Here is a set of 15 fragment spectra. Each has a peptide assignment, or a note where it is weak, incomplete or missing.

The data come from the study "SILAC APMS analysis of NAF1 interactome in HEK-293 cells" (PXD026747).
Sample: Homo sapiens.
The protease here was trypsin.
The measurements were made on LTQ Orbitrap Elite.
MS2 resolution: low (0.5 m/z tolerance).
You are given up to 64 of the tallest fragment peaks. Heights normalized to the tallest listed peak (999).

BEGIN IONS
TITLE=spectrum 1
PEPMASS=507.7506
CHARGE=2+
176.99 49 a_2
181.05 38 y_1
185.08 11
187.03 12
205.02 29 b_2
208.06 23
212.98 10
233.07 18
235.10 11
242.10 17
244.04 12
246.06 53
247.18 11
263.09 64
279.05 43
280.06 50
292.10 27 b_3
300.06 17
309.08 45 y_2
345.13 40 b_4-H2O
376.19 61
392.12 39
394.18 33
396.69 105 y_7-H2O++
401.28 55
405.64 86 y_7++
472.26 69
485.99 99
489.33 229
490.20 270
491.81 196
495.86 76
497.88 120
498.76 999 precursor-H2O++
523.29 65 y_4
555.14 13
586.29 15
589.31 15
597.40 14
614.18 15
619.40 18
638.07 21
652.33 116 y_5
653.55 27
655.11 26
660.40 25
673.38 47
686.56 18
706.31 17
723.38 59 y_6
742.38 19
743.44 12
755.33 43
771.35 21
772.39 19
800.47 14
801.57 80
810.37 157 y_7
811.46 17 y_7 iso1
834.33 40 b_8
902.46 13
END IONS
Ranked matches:
1) GFSAEDVQR[Label:13C(6)] | 99%

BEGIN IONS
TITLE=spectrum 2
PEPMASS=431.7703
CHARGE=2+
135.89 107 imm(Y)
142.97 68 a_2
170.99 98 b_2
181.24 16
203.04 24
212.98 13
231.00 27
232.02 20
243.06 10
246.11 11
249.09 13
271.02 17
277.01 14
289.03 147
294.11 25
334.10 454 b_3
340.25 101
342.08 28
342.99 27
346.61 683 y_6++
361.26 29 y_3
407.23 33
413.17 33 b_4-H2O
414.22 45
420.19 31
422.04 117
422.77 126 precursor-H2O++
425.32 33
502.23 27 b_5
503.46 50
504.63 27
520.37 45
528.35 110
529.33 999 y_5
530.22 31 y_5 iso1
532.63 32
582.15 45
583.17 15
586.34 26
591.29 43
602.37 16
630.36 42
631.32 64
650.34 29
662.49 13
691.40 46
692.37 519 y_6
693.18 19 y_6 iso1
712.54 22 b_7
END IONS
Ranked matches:
1) GLYPAPLK[Label:2H(4)] | 98%

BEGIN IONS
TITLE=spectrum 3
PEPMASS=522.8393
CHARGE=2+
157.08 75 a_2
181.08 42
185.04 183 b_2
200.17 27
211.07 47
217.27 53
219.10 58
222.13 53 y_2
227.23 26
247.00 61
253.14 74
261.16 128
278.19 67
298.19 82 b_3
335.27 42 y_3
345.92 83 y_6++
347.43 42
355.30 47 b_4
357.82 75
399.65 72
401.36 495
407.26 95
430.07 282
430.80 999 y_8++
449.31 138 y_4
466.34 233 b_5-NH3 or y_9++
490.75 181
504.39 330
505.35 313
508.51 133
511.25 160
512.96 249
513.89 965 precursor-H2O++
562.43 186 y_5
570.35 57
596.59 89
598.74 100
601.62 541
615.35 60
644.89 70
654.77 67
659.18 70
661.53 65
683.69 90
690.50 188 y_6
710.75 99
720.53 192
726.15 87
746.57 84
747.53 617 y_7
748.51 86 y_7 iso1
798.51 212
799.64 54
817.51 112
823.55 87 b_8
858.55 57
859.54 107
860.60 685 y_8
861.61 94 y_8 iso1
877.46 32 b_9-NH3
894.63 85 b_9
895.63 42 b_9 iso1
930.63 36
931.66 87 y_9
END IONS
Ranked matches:
1) LALGQINIAK[Label:2H(4)] | 99%

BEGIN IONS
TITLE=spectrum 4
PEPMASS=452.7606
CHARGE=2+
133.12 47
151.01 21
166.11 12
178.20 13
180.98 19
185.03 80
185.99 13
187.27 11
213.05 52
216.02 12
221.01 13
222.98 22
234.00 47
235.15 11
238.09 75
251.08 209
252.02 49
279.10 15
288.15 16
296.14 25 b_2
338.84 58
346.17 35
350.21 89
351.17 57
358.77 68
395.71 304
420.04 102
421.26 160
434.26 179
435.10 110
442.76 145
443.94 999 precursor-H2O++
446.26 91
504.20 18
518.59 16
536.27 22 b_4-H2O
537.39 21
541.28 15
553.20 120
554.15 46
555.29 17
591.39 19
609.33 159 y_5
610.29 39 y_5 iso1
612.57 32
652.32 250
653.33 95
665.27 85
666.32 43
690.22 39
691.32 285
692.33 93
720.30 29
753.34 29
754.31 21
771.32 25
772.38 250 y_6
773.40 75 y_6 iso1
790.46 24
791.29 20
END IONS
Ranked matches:
1) K[Label:2H(4)]YEEVAR[Label:13C(6)] | 99%

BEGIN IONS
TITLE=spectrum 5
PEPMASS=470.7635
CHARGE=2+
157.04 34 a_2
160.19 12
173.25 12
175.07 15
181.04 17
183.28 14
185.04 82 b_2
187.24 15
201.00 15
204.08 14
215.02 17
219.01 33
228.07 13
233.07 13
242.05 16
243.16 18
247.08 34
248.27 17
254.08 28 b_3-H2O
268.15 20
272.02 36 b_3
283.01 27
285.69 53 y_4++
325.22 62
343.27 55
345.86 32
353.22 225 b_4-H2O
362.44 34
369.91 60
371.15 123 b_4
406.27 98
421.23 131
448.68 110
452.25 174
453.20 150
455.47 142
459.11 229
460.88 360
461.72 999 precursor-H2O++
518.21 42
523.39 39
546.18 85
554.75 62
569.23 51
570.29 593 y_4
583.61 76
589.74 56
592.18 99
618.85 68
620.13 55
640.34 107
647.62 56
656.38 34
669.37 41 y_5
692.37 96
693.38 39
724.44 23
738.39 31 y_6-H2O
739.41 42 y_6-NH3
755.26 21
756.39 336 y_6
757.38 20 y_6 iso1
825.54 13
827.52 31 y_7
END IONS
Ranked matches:
1) LASVPEYR[Label:13C(6)] | 99%

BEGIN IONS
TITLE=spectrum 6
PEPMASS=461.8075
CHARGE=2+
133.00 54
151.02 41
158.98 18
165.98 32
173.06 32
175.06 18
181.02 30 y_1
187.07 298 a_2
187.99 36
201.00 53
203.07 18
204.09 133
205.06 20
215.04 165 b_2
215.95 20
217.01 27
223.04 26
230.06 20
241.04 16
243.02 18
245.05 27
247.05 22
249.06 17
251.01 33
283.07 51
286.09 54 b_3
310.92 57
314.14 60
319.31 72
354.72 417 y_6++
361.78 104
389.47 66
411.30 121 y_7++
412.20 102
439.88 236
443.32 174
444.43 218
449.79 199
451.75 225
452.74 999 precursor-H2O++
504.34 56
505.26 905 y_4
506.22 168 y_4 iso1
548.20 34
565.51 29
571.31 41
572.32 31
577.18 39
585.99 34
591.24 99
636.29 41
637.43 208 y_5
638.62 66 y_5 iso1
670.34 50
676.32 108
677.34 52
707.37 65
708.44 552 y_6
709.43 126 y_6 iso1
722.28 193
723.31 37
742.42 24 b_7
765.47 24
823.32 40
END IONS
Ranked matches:
1) TLAK[Label:2H(4)]PNIR[Label:13C(6)] | 99%

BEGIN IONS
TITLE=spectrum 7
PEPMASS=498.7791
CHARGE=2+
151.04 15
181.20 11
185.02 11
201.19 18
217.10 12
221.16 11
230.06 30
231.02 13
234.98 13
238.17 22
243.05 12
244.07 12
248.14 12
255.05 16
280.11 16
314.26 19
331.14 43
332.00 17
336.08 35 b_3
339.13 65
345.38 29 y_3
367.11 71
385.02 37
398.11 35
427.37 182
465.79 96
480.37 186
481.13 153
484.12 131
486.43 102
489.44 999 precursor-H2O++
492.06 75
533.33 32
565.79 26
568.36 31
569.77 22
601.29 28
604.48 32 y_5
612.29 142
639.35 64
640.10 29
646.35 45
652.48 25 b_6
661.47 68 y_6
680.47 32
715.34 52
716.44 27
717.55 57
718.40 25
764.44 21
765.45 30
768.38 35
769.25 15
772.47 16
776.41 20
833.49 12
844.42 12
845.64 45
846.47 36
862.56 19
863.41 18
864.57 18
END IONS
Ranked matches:
1) YGDGPR[Label:13C(6)]PPK[Label:2H(4)] | 85%

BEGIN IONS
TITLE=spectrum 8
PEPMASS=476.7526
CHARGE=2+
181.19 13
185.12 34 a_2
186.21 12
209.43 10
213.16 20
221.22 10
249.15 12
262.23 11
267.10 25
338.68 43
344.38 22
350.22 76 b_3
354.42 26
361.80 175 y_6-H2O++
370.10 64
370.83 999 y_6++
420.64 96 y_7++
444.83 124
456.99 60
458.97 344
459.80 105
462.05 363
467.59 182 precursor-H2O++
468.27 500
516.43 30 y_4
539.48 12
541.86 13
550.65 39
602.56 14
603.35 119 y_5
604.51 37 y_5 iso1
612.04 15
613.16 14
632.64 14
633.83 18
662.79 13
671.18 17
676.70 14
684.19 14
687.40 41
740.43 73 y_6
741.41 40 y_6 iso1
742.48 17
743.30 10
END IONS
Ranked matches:
1) IVHSSM[Oxidation]TR[Label:13C(6)] | 99%

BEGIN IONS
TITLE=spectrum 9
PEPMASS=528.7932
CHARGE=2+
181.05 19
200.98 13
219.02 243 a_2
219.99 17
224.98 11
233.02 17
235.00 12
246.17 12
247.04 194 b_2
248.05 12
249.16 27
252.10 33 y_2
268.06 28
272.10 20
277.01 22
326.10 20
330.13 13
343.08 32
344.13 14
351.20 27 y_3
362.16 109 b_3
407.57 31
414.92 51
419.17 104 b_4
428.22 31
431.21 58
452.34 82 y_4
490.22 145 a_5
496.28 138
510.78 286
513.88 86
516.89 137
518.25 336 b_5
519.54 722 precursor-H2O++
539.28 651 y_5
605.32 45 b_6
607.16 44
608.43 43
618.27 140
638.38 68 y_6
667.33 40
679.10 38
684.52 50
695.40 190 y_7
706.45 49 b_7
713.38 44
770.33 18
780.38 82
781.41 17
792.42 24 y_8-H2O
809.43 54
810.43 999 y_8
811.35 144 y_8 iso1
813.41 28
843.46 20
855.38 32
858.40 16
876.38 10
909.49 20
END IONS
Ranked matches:
1) FVDGVSTVAR[Label:13C(6)] | 99%

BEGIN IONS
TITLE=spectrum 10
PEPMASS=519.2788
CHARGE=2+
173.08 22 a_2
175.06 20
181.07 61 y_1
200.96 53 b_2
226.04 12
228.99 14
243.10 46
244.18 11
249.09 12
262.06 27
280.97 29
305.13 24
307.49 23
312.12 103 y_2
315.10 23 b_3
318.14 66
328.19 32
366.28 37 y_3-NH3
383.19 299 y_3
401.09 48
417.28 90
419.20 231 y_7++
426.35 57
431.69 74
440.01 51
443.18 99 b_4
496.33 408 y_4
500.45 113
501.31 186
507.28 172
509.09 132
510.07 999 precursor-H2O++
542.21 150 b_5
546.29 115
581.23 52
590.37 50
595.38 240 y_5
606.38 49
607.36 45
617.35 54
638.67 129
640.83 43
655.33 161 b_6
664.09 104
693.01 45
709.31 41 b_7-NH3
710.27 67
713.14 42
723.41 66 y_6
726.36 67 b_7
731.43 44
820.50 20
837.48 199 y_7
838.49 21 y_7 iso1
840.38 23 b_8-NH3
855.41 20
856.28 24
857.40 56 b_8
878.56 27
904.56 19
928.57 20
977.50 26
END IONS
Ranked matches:
1) AENQVLAMR[Label:13C(6)] | 99%

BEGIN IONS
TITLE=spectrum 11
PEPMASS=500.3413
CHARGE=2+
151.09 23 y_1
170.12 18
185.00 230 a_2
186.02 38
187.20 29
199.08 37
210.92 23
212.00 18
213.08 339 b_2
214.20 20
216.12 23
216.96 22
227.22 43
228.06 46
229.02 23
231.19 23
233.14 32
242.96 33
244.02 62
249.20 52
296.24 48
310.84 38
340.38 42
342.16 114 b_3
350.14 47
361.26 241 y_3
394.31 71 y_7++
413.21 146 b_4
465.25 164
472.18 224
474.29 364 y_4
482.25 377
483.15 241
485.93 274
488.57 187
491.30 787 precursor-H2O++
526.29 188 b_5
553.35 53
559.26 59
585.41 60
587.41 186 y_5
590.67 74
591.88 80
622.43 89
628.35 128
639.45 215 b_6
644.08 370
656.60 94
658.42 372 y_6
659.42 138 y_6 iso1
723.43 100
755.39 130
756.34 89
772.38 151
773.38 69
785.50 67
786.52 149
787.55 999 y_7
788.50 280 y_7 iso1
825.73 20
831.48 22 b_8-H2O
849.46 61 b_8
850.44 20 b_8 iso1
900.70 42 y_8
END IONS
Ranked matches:
1) VLEALLPLK[Label:2H(4)] | 99%

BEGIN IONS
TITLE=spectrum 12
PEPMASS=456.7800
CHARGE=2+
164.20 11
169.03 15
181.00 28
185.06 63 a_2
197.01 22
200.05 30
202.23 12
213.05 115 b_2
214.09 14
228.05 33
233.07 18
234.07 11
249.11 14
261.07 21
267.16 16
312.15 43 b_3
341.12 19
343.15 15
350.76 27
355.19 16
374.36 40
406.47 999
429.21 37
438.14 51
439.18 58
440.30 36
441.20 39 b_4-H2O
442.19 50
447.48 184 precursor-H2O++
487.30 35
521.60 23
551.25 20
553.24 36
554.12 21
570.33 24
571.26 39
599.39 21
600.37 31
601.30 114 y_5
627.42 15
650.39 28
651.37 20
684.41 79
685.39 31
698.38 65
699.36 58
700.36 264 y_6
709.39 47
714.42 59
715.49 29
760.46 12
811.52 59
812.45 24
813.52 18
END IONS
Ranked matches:
1) VLVFVM[Oxidation]GK[Label:2H(4)] | 99%

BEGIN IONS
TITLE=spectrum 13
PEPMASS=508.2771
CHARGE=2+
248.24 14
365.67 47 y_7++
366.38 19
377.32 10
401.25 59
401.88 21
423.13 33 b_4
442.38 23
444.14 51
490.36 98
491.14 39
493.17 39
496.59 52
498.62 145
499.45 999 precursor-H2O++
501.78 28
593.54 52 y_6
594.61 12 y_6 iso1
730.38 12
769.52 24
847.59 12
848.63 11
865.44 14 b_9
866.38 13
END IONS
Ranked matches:
1) EGVHGGTLNK[Label:2H(4)] | 75%

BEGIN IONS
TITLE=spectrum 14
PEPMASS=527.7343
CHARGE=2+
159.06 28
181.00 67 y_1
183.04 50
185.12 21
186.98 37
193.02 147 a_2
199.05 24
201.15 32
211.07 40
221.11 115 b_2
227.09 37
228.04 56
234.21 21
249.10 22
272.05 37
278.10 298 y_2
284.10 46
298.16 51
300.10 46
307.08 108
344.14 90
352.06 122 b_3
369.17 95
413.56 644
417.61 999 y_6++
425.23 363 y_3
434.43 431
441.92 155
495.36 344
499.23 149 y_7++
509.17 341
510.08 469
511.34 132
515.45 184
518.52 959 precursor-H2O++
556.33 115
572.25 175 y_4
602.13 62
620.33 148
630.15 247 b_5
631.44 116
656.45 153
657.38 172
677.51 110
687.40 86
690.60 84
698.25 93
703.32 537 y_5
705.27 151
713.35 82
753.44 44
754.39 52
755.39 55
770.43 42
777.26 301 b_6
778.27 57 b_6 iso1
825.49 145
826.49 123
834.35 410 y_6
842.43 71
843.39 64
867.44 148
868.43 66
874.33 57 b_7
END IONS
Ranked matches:
1) GYMMM[Oxidation]FPR[Label:13C(6)] | 65%
2) GYMM[Oxidation]MFPR[Label:13C(6)] | 30%
The doubt is over which residue is modified.

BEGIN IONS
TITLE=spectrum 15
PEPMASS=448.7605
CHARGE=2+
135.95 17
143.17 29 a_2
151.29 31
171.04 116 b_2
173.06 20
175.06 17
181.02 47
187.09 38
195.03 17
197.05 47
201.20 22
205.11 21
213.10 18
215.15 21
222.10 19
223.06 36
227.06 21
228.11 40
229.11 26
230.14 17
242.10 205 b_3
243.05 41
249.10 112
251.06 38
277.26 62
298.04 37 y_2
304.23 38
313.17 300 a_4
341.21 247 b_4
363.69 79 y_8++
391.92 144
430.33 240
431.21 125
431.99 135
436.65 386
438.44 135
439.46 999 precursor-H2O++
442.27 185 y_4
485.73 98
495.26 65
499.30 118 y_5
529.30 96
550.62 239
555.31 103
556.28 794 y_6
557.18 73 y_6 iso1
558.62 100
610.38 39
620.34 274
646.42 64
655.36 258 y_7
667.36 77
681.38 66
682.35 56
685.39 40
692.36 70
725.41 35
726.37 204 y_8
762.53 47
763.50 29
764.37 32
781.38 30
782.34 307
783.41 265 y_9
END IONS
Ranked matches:
1) LGAVGGSGFK[Label:2H(4)] | 99%